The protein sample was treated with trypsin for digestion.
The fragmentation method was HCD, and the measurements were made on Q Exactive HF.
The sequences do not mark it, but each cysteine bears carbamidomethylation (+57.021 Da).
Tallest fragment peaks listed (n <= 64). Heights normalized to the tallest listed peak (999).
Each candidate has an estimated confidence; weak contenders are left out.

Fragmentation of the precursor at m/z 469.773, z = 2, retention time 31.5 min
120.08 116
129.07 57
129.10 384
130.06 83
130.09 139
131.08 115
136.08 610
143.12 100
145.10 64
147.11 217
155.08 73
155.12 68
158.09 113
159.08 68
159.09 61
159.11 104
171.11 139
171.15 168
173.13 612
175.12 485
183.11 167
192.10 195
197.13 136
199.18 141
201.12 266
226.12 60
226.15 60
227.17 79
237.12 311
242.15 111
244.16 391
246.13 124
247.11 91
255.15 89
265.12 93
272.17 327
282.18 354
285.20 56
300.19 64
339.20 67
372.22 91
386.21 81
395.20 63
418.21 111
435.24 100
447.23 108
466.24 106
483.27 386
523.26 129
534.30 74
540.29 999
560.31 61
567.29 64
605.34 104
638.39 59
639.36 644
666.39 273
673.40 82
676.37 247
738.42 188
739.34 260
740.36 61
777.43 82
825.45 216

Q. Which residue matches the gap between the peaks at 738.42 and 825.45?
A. Observed difference: 87.03. Matching residue: serine (S). Residue mass: 87.03.

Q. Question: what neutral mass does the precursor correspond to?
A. 937.531 Da, i.e. (m/z − 1.00728) × 2.

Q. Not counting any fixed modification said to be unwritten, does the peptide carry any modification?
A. Modifications to report: none.

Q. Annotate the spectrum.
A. 175.12 (y1 +R), 386.21 (y3 +PN), 483.27 (y4 +P), 540.29 (y5 +G), 639.36 (y6 +V), 738.42 (y7 +V), 825.45 (y8 +S), 201.12 (b2 +LS), 300.19 (b3 +V), 158.09 (y1-NH3), 466.24 (y4-NH3), 523.26 (y5-NH3), 183.11 (b2-H2O), 282.18 (b3-H2O), 173.13 (a2), 155.08 (int GP)

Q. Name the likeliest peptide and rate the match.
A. LSVVGPPNR
Assignment confidence: 98%

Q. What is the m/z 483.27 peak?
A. Assignment for m/z 483.27: y4, i.e. the last 4 residues (PPNR), charge 1+.

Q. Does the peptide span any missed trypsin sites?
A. Zero.